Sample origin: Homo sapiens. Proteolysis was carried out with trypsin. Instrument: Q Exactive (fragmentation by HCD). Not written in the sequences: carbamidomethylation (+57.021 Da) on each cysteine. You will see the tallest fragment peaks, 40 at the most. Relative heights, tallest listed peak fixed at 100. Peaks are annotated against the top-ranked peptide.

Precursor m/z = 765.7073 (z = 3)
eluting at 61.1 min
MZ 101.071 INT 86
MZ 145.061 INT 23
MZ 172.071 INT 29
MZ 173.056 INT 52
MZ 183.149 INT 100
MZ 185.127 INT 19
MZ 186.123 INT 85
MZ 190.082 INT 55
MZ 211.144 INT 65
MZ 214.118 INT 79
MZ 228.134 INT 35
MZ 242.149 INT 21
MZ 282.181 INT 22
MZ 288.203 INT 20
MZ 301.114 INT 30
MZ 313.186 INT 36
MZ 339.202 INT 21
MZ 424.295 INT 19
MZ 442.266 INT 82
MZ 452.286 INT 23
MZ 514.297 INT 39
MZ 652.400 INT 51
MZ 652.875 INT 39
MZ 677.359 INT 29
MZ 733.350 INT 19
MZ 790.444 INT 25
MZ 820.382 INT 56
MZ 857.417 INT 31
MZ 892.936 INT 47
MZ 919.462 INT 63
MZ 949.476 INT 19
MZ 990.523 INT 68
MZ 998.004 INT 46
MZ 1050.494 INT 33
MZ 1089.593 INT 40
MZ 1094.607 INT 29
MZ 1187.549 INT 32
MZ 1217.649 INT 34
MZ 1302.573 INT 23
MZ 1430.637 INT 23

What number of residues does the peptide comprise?
Its length is 22 residues.

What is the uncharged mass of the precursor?
Applying (m/z − 1.00728) × 3 yields 2294.100 Da.

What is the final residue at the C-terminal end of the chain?
That is arginine (R).

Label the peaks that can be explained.
y1 (185.127) | y7 (733.350) | y8 (820.382) | y10 (1050.494) | y11 (1187.549) | y12 (1302.573) | y13 (1430.637) | y16++ (857.417) | y17++ (892.936) | y18++ (949.476) | y19++ (998.004) | b2 (173.056) | b3 (301.114) | a2 (145.061) | LAG internal (242.149) | PLA internal (282.181) | QPL internal (339.202) | PLAGL internal (452.286) | imm Q (101.071)

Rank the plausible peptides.
DGQPLAGLIQDHMVSGASMTTR(+10)
Conf.: 0.99
Next best: none in contention

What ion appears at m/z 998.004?
m/z 998.004 is y19++: the last 19 residues (PLAGLIQDHMVSGASMTTR), charge 2+.